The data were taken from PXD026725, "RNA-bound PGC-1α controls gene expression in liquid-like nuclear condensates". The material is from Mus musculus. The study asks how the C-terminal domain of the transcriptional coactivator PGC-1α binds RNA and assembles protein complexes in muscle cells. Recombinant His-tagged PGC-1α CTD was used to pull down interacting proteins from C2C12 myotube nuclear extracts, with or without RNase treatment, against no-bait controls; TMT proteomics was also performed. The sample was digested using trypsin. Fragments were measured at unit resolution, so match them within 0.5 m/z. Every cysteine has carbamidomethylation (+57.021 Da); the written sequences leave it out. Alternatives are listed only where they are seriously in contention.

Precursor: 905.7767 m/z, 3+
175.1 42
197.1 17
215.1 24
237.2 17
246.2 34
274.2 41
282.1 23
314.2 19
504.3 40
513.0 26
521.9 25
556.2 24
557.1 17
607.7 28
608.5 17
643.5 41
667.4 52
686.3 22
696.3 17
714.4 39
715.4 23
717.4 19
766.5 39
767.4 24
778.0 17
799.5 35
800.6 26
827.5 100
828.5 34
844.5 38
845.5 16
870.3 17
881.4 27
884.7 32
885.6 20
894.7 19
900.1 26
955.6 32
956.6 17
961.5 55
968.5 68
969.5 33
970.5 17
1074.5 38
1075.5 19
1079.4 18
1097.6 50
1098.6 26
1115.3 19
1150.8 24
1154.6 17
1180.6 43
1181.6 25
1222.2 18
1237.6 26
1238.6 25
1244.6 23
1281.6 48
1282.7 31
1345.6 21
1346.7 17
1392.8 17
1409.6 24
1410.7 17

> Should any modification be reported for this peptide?
Yep: oxidation on M14.

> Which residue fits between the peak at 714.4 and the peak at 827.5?
Delta = 113.1; match: leucine or isoleucine (L/I) (residue mass 113.1).

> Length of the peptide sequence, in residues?
23 residues long.

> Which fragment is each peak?
175.1  y1
274.2  y2
504.3  y4
521.9  b9²⁺
643.5  b5
667.4  y5
696.3  b6-H2O
714.4  b6
715.4  b6 iso1
766.5  y6
767.4  y6 iso1
799.5  a7
827.5  b7
828.5  b7 iso1
881.4  y7
900.1  p-H2O³⁺
955.6  b8
956.6  b8 iso1
968.5  y8
969.5  y8 iso1
1097.6  y9
1098.6  y9 iso1
1244.6  y10
1345.6  y11
1346.7  y11 iso1

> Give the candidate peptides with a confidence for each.
ERDIEALKSSLQTM(+15.99)ESDVYTEVR [confident]

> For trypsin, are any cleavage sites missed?
2 (after R2 and K8).

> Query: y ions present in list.
y1, y2, y4, y5, y6, y7, y8, y9, y10 and y11.

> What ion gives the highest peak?
Ion: b7. m/z: 827.5. Corresponds to the first 7 residues (ERDIEAL), charge 1+.